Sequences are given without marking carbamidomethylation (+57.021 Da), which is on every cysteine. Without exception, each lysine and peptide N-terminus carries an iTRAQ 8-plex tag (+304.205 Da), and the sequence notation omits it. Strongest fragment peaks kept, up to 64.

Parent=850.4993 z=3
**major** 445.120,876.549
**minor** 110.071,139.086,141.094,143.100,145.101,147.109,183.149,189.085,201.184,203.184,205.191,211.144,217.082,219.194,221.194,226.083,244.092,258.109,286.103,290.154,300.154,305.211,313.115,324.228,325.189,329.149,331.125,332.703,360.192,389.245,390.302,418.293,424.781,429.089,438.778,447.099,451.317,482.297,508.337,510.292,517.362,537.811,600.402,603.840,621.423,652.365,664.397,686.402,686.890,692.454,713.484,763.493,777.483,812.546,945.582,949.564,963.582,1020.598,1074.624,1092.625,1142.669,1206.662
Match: IVM[Oxidation]LVSENPLLADAAALGK
Match confidence: 99%
Modifications: oxidation on M3
Mass error: +0.0 ppm
Matched intensity: 44%
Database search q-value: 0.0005
Precursor neutral mass: 2548.476 Da
Residues whose order the peaks leave open: P9-L11, D13-A14
Assignments: 876.549 b5 | 508.337 y2 | 418.293 b1 | 777.483 b4 | 664.397 b3 | 517.362 b2 | 1206.662 b8 | 331.125 int(SEN) | 451.317 y1 | 621.423 y3 | 692.454 y4 | 305.211 whole tag | 713.484 b4-64 | 812.546 b5-64 | 1092.625 b7 | 963.582 b6 | 600.402 b3-64 | 1142.669 b8-64 | 324.228 int(PLL) | 510.292 int(PLLAD) | 763.493 y5 | 258.109 int(ADA) | 390.302 a1 | 1020.598 y8 | 360.192 int(VM[Oxidation]L) | 300.154 int(LAD) | 1074.624 b7-18 | 945.582 b6-18 | 949.564 y7 | 313.115 int(SEN-18) | 325.189 int(NPL) | 329.149 int(ADAA)

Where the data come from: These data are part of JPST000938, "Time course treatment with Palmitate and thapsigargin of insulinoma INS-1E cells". The sample is from Rattus rattus. Sample details: material: INS-1E insulinoma cells; strain: INS-1E. The proteins had been digested by trypsin. Acquisition: HCD on LTQ Orbitrap Velos.